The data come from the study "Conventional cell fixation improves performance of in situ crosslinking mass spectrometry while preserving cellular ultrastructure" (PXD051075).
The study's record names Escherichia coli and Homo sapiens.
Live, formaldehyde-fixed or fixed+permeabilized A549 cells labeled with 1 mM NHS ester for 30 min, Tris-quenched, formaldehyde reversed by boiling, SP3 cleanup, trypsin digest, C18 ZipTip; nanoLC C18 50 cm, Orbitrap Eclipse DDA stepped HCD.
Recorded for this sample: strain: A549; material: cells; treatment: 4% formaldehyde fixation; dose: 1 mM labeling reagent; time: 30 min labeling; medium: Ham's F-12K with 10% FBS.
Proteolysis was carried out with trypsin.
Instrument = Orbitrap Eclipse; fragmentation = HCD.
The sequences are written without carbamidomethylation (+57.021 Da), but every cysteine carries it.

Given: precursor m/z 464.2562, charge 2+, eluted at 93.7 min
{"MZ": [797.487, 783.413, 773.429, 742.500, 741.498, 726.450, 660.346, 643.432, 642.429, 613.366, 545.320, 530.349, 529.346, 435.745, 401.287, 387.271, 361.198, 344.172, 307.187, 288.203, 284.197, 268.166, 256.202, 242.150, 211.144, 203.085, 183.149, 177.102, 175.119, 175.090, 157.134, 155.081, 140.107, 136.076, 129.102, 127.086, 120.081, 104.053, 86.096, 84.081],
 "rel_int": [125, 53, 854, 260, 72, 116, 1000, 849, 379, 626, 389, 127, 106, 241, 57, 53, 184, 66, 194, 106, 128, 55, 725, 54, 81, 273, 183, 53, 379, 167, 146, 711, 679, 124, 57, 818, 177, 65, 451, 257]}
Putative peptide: GPLDK(+56.03)WR
Assignment confidence: probable
Error: +0.5 ppm | Share of listed intensity explained: 47% | Bonds covered: 6 of 6 | Residues the ladder does not order: none
Fragment matches: immonium L/I at 86.10; a(2) at 127.09; b(2) at 155.08; y(1) at 175.12; int(PL-CO) at 183.15; int(PL) at 211.14; b(3) at 268.17; y(2)-NH3 at 344.17; y(2) at 361.20; y(6)^2 at 435.75; y(3) at 545.32; y(4) at 660.35; y(5) at 773.43